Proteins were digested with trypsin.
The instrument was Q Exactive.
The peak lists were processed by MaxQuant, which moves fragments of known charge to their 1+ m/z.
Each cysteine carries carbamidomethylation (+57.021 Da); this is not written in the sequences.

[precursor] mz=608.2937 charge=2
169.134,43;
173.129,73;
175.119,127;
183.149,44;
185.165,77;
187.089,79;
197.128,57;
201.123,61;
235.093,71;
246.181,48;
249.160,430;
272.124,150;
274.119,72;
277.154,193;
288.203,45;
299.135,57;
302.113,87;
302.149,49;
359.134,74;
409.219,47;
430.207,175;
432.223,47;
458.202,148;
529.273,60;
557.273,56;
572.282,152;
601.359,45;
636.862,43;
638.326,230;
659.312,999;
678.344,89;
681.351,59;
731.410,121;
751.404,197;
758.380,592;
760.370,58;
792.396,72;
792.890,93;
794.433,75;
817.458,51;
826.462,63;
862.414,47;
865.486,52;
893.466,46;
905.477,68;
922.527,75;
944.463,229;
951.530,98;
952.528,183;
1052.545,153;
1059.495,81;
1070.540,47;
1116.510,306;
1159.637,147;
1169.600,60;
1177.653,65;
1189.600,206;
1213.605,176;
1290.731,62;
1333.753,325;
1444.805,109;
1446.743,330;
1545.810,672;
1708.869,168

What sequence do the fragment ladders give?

The precursor, m/z 608.2937 with charge state 2+, has neutral mass 1214.573 Da.

In the y series, reading runs from the C-terminus and begins at water plus a proton (19.018):
y1 175.119: +156.101 = R
y3 409.219: +234.100 = tentatively A + Y, or F + S, or H + P, order unknown
y4 572.282: +163.063 = Y
y5 659.312: +87.030 = S
y6 758.380: +99.068 = V
y7 944.463: +186.083 = W
y8 1059.495: +115.032 = D
y9 1116.510: +57.015 = G
End of the y ladder to MH+: 99.07 = V

The b ions, taken from the N-terminus, build up from a proton (1.007):
b? 272.124: +271.117 = tentatively D + R, order unknown
b? 458.202: +186.078 = W
b? 557.273: +99.071 = V

What the steps support is VGDWVSY(234.100 Da)R; they leave the rest open.

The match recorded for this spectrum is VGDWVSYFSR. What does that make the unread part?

234.100: FS, 234.100 by calculation
The peptide's calculated mass is 1214.572 Da.

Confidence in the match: 99%
Fragment annotation: 175.119 -> y1, 272.124 -> b3, 359.134 -> int GDW, 409.219 -> y3, 430.207 -> a4, 458.202 -> b4, 529.273 -> a5, 557.273 -> b5, 572.282 -> y4, 659.312 -> y5, 758.380 -> y6, 944.463 -> y7, 1059.495 -> y8, 1116.510 -> y9